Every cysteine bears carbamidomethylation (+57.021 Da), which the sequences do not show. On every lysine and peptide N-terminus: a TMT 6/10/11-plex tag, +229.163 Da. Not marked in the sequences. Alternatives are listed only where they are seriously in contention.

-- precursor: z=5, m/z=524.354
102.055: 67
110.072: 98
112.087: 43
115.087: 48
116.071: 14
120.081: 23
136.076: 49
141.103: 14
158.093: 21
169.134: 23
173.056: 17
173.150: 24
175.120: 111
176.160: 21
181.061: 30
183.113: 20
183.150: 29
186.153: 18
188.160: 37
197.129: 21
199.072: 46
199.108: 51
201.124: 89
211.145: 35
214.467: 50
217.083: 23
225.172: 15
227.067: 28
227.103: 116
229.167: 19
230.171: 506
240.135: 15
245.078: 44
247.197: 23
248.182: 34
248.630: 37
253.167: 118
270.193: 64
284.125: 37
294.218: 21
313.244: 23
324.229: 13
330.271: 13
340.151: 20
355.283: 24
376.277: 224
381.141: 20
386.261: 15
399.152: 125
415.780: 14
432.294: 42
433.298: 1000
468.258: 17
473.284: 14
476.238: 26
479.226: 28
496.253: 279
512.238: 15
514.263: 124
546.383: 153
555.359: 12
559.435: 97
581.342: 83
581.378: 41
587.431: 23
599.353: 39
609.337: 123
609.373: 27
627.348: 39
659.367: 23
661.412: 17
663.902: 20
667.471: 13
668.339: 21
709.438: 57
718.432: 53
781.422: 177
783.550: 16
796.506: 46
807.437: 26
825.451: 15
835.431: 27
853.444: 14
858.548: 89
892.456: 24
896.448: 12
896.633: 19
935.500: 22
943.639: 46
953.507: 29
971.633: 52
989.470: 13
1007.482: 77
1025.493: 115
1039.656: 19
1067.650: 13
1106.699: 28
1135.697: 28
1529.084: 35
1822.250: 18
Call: KPVLKPNKPLILANR
Confidence: fairly confident, 90%
Alternative assignments: none
Modified residues: only the fixed ones
Monoisotopic mass: 2616.7342 Da
Share of listed intensity explained: 16%
Organism: Homo sapiens
Measured neutral mass: 2616.734 Da
Marked peaks: 230.171 -> intact tag | 175.120 -> y1 | 559.435 -> a1 | 796.506 -> y7 | 112.087 -> R-NH3 immonium | 587.431 -> b1 | 294.218 -> b1^2 | 158.093 -> y1-NH3 | 896.633 -> b4 | 1822.250 -> b8 | 783.550 -> b3 | 473.284 -> y4

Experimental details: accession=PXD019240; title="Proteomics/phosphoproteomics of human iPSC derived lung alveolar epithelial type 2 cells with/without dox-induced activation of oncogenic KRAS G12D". Taxon: Homo sapiens. Cleavage enzyme: trypsin. Instrument of acquisition: Q Exactive HF-X. Charge deconvolution was applied to those fragments whose charge was readable.